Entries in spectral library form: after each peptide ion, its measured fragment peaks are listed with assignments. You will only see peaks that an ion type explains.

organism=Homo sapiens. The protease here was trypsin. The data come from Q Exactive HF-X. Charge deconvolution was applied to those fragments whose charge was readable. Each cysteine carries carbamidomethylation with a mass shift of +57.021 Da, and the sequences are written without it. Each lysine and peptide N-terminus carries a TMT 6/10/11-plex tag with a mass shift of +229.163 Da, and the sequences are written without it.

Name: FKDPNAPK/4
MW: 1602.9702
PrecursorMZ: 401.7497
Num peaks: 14
212.103 5 int. PN
230.170 23 cleaved tag
237.168 20 y2++
376.276 42 y1+
377.239 2 b1+
473.328 48 y2+
706.501 5 a2+
734.496 12 b2+
849.523 100 b3+
946.576 15 b4+
1032.624 21 a5+
1060.619 41 b5+
1103.660 4 a6+
1131.656 2 b6+
How sure: secure